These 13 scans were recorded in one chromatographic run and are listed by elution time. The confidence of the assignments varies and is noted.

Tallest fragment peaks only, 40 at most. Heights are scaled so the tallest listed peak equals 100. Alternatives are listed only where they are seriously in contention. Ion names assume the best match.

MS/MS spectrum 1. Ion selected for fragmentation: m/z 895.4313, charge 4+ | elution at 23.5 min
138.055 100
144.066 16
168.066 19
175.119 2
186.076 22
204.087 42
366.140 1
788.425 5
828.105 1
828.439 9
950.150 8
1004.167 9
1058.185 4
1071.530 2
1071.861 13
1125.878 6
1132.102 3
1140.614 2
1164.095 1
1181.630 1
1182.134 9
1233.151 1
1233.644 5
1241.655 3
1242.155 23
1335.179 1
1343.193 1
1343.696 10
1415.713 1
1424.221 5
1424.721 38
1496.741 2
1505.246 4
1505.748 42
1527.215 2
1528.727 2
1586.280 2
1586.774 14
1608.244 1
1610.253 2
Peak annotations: no assignments
Putative IDs: unassigned

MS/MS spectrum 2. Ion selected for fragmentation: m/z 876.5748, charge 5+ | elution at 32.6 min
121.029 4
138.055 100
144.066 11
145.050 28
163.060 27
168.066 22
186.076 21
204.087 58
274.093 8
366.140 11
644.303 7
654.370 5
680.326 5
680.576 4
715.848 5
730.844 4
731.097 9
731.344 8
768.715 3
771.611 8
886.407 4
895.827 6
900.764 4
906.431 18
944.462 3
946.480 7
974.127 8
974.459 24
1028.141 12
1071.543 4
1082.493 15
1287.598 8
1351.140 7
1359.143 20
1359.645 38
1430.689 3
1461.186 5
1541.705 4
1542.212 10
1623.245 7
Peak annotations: no assignments
Putative IDs: unknown

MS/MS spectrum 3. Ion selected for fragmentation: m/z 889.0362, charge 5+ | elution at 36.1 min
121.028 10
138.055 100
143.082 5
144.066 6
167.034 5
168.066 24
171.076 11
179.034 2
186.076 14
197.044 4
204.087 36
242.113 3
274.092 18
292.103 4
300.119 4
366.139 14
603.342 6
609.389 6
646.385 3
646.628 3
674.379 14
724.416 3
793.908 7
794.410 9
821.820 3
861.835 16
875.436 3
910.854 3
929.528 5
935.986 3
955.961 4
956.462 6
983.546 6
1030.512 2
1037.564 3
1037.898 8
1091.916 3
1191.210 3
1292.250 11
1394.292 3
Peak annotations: no assignments
Putative IDs: unassigned

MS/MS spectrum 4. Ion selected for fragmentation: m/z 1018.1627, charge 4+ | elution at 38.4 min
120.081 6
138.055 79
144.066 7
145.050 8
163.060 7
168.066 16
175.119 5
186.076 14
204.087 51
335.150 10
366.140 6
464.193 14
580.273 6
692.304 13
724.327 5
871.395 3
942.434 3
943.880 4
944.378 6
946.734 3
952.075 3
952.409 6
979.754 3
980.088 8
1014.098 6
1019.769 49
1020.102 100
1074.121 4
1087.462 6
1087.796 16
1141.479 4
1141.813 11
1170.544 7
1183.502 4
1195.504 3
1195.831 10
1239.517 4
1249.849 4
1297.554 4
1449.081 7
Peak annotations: no assignments
Putative IDs: unassigned

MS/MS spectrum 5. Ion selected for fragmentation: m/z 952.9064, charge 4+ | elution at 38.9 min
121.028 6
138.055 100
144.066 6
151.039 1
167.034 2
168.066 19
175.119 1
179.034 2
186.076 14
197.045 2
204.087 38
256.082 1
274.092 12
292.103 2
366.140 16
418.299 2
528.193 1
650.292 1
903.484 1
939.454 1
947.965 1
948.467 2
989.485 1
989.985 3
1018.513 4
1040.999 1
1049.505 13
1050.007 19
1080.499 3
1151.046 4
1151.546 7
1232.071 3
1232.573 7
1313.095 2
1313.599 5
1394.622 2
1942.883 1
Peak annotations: no assignments
Putative IDs: unidentified

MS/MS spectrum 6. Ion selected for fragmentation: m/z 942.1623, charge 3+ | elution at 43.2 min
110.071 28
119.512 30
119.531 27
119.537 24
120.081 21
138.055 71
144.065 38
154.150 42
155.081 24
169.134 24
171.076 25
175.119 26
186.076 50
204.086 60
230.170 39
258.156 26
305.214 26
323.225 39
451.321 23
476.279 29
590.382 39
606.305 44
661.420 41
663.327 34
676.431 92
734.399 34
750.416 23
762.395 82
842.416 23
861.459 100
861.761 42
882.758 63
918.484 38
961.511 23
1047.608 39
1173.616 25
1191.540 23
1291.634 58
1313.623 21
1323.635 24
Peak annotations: no assignments
Putative IDs: no peptide assigned

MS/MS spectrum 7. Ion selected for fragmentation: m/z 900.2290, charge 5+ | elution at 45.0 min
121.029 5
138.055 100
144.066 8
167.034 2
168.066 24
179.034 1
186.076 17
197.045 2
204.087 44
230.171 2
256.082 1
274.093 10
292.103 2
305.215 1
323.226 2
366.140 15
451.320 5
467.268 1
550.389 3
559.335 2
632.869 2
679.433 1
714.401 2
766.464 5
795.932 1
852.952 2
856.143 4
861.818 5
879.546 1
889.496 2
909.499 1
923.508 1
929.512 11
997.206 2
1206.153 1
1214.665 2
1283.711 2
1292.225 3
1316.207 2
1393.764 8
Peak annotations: 451.320 y1 | 550.389 y2 | 679.433 y3 | 766.464 y4 | 879.546 y5 | 559.335 b5++ | 632.869 b6++ | 714.401 b7++ | 795.932 b8++ | 852.952 b9++ | 909.499 b10++ | 138.055 oxonium HexNAc fragment | 144.066 oxonium HexNAc fragment | 168.066 oxonium HexNAc-2H2O | 186.076 oxonium HexNAc-H2O | 204.087 oxonium HexNAc | 274.093 oxonium NeuAc-H2O | 292.103 oxonium NeuAc | 366.140 oxonium HexHexNAc | 861.818 Y0+++ | 929.512 Y1+++ | 997.206 Y2+++ | 1292.225 Y0++ | 1393.764 Y1++ | 305.215 intact tag
Putative IDs:
1. (+304.21)-GK(+304.21)EGHFYYN(+1913.68)ISEVK(+304.21) [good, 90%]
Modifications: a TMTpro tag on the N-terminus, a TMTpro tag on K2, an N-glycan of composition HexNAc4Hex5NeuAc1 on N9 and a TMTpro tag on K14
Molecular formula: C174[13C]21H305N27[15N]6O85
Error: +0.0 ppm
Protein: Phospholipid transfer protein (PLTP, P55058)

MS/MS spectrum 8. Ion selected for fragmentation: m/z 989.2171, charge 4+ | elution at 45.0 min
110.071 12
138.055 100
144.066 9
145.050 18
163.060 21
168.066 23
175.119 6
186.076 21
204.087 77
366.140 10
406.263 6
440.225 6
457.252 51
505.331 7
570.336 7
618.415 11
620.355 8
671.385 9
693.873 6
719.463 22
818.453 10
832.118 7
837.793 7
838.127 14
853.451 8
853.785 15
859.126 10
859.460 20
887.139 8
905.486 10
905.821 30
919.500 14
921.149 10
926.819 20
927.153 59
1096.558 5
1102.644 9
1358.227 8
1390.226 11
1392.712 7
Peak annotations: 175.119 y1 | 457.252 y4 | 570.336 y5 | 671.385 y6 | 818.453 y7 | 919.500 y8 | 406.263 b1 | 505.331 b2 | 618.415 b3 | 719.463 b4 | 1102.644 b8 | 620.355 b9++ | 693.873 b10++ | 440.225 y4-NH3 | 138.055 oxonium HexNAc fragment | 144.066 oxonium HexNAc fragment | 168.066 oxonium HexNAc-2H2O | 186.076 oxonium HexNAc-H2O | 204.087 oxonium HexNAc | 366.140 oxonium HexHexNAc | 859.126 Y0+++ | 926.819 Y1+++ | 110.071 immonium H | 859.460 Y0+++ iso1 | 927.153 Y1+++ iso1
Putative IDs:
1. (+304.21)-TVLTPATNHM(+15.99)GN(+1378.48)VTFTIPANR [good, 90%]
Modifications: a TMTpro tag on the N-terminus, oxidation on M10 and an N-glycan of composition HexNAc2Hex6 on N12
Molecular formula: C158[13C]7H270N32[15N]2O74S
Error: +2.2 ppm
Protein: Complement C3 (C3, P01024)

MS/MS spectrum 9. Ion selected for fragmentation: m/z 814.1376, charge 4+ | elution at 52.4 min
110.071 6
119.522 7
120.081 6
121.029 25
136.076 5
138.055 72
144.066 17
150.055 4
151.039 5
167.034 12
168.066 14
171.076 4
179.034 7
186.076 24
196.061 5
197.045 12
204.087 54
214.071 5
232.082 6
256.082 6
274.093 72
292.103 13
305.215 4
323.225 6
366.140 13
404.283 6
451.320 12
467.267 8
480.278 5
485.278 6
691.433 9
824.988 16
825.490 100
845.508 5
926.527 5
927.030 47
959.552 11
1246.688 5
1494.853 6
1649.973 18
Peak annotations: 451.320 y1 | 959.552 y6 | 480.278 y6++ | 1246.688 y9 | 404.283 b1 | 691.433 b4 | 845.508 b6 | 138.055 oxonium HexNAc fragment | 144.066 oxonium HexNAc fragment | 168.066 oxonium HexNAc-2H2O | 186.076 oxonium HexNAc-H2O | 204.087 oxonium HexNAc | 274.093 oxonium NeuAc-H2O | 292.103 oxonium NeuAc | 366.140 oxonium HexHexNAc | 825.490 Y0++ | 927.030 Y1++ | 1649.973 Y0 | 305.215 intact tag
Putative IDs:
1. (+304.21)-VSLSPGPEQK(+304.21) with O-linked sugar of composition HexNAc2Hex2NeuAc3 (+1603.551 Da); the site is not settled [good, 90%]

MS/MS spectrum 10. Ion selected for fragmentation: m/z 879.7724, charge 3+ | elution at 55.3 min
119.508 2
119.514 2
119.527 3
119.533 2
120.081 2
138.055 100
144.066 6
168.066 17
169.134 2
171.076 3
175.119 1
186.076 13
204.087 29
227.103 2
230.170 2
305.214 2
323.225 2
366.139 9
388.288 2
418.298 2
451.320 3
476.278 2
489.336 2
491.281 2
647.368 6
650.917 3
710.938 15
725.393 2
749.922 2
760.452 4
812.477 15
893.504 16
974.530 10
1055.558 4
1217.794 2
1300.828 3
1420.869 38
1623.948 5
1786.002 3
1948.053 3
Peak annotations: 175.119 y1 | 418.298 b1 | 489.336 b2 | 138.055 oxonium HexNAc fragment | 144.066 oxonium HexNAc fragment | 168.066 oxonium HexNAc-2H2O | 186.076 oxonium HexNAc-H2O | 204.087 oxonium HexNAc | 366.139 oxonium HexHexNAc | 710.938 Y1++ | 812.477 Y2++ | 893.504 Y3++ | 974.530 Y4++ | 1055.558 Y5++ | 1217.794 Y0 | 1420.869 Y1 | 1623.948 Y2 | 1786.002 Y3 | 1948.053 Y4 | 305.214 intact tag
Putative IDs:
1. (+304.21)-LALN(+1419.50)LTLR [good, 90%]
Modifications: a TMTpro tag on the N-terminus and an N-glycan of composition HexNAc3Hex5 on N4
Molecular formula: C103[13C]7H190N16[15N]2O54
Error: +3.9 ppm
Protein: Laminin subunit beta-2 (LAMB2, P55268)

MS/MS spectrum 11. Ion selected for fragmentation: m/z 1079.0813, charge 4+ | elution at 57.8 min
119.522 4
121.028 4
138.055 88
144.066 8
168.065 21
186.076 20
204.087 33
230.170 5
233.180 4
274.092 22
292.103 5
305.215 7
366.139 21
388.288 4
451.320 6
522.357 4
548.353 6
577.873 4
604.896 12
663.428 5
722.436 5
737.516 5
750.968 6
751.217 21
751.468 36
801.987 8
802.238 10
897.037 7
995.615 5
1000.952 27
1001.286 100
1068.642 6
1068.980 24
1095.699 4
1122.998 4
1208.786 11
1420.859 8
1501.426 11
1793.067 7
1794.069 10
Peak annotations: 451.320 y1 | 522.357 y2 | 722.436 y4 | 577.873 y5++ | 1793.067 y11 | 897.037 y11++ | 737.516 b1 | 1095.699 b5 | 548.353 b5++ | 1208.786 b6 | 604.896 b6++ | 138.055 oxonium HexNAc fragment | 144.066 oxonium HexNAc fragment | 168.065 oxonium HexNAc-2H2O | 186.076 oxonium HexNAc-H2O | 204.087 oxonium HexNAc | 274.092 oxonium NeuAc-H2O | 292.103 oxonium NeuAc | 366.139 oxonium HexHexNAc | 750.968 Y0++++ | 1000.952 Y0+++ | 1068.642 Y1+++ | 305.215 intact tag | 751.217 Y0++++ iso1 | 751.468 Y0++++ iso2 | 1794.069 y11 iso1
Putative IDs:
1. (+304.21)-K(+304.21)SATVIPEIEGIK(+304.21)AEAK(+304.21) plus O-linked sugar of composition HexNAc2Hex2NeuAc2 (+1312.455 Da), site not determined [good, 90%]

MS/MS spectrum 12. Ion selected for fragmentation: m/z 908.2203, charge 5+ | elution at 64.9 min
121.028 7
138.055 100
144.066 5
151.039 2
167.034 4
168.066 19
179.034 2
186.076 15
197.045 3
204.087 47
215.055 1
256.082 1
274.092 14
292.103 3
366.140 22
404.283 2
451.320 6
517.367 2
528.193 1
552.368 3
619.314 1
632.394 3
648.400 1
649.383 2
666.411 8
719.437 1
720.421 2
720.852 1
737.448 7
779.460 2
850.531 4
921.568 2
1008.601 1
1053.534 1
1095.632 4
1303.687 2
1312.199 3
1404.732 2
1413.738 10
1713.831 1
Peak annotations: 451.320 y1 | 552.368 y2 | 666.411 y3 | 737.448 y4 | 850.531 y5 | 921.568 y6 | 1008.601 y7 | 1095.632 y8 | 404.283 b1 | 517.367 b2 | 632.394 b3 | 779.460 b4 | 1053.534 b6 | 648.400 y3-H2O | 649.383 y3-NH3 | 719.437 y4-H2O | 720.421 y4-NH3 | 138.055 oxonium HexNAc fragment | 144.066 oxonium HexNAc fragment | 168.066 oxonium HexNAc-2H2O | 186.076 oxonium HexNAc-H2O | 204.087 oxonium HexNAc | 274.092 oxonium NeuAc-H2O | 292.103 oxonium NeuAc | 366.140 oxonium HexHexNAc | 528.193 oxonium Hex2HexNAc | 1312.199 Y0++ | 1413.738 Y1++
Putative IDs:
1. (+304.21)-VIDFN(+1913.68)C(+57.02)TTSSVSSALANTK(+304.21) [good, 90%]
Modifications: a TMTpro tag on the N-terminus, an N-glycan of composition HexNAc4Hex5NeuAc1 on N5, carbamidomethylation on C6 and a TMTpro tag on K19
Molecular formula: C173[13C]14H308N30[15N]4O91S
Error: +1.3 ppm
Protein: Histidine-rich glycoprotein (HRG, P04196)

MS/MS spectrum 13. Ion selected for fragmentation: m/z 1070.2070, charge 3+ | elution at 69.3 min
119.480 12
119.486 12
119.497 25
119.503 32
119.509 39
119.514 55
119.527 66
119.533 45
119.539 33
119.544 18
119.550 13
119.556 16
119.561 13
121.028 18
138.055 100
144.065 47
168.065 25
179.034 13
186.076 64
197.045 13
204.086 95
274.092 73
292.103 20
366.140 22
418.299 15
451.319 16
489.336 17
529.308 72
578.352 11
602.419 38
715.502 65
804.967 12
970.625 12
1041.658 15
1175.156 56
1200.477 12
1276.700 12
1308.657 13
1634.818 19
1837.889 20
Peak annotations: no assignments
Putative IDs: no confident match

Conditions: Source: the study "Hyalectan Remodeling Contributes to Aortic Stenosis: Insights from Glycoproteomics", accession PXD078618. Source organism: Homo sapiens. The peptides come from proteins digested with trypsin. Instrument: Orbitrap Ascend; fragmentation: HCD.